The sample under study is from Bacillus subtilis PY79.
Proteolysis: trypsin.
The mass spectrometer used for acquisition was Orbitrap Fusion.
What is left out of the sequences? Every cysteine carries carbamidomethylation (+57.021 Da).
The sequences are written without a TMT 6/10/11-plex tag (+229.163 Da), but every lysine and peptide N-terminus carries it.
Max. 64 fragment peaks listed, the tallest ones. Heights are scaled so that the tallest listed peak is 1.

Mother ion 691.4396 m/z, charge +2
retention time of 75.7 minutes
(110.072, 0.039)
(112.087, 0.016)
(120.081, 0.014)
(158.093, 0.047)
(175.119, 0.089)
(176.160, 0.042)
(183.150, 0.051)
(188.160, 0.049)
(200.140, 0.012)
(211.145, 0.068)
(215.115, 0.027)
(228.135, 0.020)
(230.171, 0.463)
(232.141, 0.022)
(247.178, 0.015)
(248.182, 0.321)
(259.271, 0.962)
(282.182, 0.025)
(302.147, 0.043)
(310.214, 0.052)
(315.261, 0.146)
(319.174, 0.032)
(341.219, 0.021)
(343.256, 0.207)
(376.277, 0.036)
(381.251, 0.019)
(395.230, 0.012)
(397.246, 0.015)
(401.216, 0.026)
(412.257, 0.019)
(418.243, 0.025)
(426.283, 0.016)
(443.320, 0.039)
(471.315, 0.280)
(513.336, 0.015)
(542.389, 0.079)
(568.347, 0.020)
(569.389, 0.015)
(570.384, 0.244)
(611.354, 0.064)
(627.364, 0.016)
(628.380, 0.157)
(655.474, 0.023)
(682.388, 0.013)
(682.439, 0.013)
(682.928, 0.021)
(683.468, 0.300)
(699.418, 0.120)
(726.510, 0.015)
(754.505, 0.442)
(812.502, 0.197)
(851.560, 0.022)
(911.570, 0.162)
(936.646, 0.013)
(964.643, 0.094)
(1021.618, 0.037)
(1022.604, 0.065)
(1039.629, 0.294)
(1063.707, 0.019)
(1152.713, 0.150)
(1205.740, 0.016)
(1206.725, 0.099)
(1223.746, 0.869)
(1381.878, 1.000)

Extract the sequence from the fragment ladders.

The precursor has m/z 691.4396 and charge 2+, which gives a neutral mass of 1380.865 Da.

y ladder as read from the C-terminus, with water plus a proton (19.018) as the base:
y1 175.119: +156.101 = R
y2 232.141: +57.022 = G
y3 319.174: +87.033 = S
y4 418.243: +99.069 = V
y6 628.380: +210.137 = maybe L/I + P; order not shown
y7 699.418: +71.038 = A
y8 812.502: +113.084 = L/I
y9 911.570: +99.068 = V
y10 1039.629: +128.059 = Q
From the final y ion to the whole peptide (MH+): 342.24 = L/I with the terminal +229.16

With a proton (1.007) as the starting point, the b ladder from the N-terminus reads:
b1 343.256: +342.249 = L/I with the terminal +229.16
b2 471.315: +128.059 = Q
b3 570.384: +99.069 = V
b4 683.468: +113.084 = L/I
b5 754.505: +71.037 = A
b6 851.560: +97.055 = P
b7 964.643: +113.083 = L/I
b8 1063.707: +99.064 = V
MH+ - H2O - last b ion: 300.15 = residues left unassigned

Spectrum assigned to LQVLAPIVSGR (calc. 1380.866 Da). The ladders do not distinguish L from I.

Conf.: firm
Assigned peaks: [(1381.878, "prec"), (230.171, "whole tag"), (754.505, "b5"), (683.468, "b4"), (1039.629, "y10"), (471.315, "b2"), (570.384, "b3"), (343.256, "b1"), (812.502, "y8"), (911.570, "y9"), (628.380, "y6"), (315.261, "a1"), (699.418, "y7"), (964.643, "b7"), (175.119, "y1"), (542.389, "a3"), (211.145, "int. PI"), (1022.604, "y10-NH3"), (611.354, "y6-NH3"), (310.214, "int. PIV"), (183.150, "int. PI-CO"), (158.093, "y1-NH3"), (302.147, "y3-NH3"), (443.320, "a2"), (1021.618, "y10-H2O"), (319.174, "y3"), (215.115, "y2-NH3"), (401.216, "y4-NH3"), (418.243, "y4"), (282.182, "int. LAP"), (655.474, "a4"), (851.560, "b6"), (232.141, "y2"), (682.928, "prec-NH3²⁺"), (341.219, "int. QVL"), (228.135, "int. QV"), (1063.707, "b8"), (412.257, "int. QVLA"), (381.251, "int. VLAP"), (112.087, "imm. R-NH3"), (397.246, "int. PIVS"), (726.510, "a5"), (682.439, "prec-H2O²⁺"), (936.646, "a7"), (682.388, "y7-NH3"), (200.140, "int. QV-CO")]